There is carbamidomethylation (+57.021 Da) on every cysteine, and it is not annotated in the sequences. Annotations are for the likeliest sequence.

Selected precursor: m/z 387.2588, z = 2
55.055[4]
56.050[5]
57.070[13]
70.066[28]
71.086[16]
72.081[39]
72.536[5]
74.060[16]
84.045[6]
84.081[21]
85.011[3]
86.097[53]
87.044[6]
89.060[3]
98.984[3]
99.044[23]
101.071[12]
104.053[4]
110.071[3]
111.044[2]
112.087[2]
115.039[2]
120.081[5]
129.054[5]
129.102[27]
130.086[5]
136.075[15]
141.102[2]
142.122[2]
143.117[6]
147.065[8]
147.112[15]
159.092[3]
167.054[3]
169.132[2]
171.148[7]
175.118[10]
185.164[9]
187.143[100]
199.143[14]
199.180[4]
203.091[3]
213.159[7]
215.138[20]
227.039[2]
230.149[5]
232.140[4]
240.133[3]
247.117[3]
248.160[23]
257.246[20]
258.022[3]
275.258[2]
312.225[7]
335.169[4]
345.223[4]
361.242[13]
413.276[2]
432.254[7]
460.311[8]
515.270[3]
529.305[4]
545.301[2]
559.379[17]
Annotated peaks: y1 147.112 | y2 248.160 | y3 361.242 | y4 460.311 | y5 559.379 | b2 215.138 | b4 413.276 | y1-H2O 129.102 | y1-NH3 130.086 | y2-H2O 230.149 | a1 74.060 | a2 187.143 | internal-VV-CO 171.148 | internal-LV-CO 185.164 | internal-VV 199.143 | internal-LV 213.159 | internal-LVV 312.225 | V immonium 72.081 | K-NH3 immonium 84.081 | L/I immonium 86.097
Peptide candidates:
1) TLVVLTK: high, 99%
Formula: C36H68N8O10 | Calculated monoisotopic mass: 772.5058 Da | Intensity explained: 60% | Bonds covered: 5 of 6 | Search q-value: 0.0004 | Organism: Nitrospira moscoviensis | Measured neutral mass: 772.503 Da | Order not shown by the fragments: T1-L2

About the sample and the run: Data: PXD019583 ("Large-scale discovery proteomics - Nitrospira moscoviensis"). Species sampled: Nitrospira moscoviensis. The sample: run type: fraction series; strain: M-1; genome: NZ_CP011801.1; material: cells; medium: NOB mineral salts medium with nitrite; setting: membrane bioreactor, steady state; extract: soluble protein fraction, high pH reversed-phase fractionated; fraction: high pH fraction 4. Protein digestion was performed with trypsin. Instrument used: Q Exactive.